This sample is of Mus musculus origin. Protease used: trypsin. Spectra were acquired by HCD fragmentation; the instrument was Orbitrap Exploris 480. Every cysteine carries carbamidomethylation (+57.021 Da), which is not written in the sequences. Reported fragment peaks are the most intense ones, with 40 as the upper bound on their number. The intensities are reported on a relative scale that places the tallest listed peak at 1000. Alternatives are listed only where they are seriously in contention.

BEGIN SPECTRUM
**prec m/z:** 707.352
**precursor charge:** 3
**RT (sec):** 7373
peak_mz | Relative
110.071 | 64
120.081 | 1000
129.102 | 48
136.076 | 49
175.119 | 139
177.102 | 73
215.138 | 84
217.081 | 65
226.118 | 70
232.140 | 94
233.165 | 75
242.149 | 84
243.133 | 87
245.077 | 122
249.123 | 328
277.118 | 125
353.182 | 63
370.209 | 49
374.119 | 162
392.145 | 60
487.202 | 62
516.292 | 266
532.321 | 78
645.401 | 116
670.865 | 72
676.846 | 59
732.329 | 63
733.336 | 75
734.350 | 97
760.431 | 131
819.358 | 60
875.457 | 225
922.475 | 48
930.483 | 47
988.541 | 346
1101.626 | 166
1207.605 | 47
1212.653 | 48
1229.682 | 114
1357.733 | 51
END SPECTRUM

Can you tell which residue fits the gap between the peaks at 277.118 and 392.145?
The match is aspartate (D): gap 115.027, residue mass 115.027.

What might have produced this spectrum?
FEDEELQQILDDIQTKR
Match confidence: high, 99%
Lower-ranked matches: nothing close

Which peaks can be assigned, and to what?
175.119 (y1+), 532.321 (y4+), 645.401 (y5+), 760.431 (y6+), 875.457 (y7+), 988.541 (y8+), 1101.626 (y9+), 1229.682 (y10+), 1357.733 (y11+), 922.475 (y15++), 277.118 (b2+), 392.145 (b3+), 1212.653 (y10-NH3+), 670.865 (y11-NH3++), 249.123 (a2+), 215.138 (internal-EL-CO), 217.081 (internal-ED-CO), 242.149 (internal-LQ), 243.133 (internal-EL), 245.077 (internal-ED), 370.209 (internal-LQQ), 374.119 (internal-EDE), 487.202 (internal-DEEL), 120.081 (imm(F))

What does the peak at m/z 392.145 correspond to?
Identity of m/z 392.145: b3+ - the first 3 residues (FED), charge 1+.

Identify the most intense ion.
The peak at m/z 120.081 is assigned to imm(F), which represents the immonium ion of phenylalanine.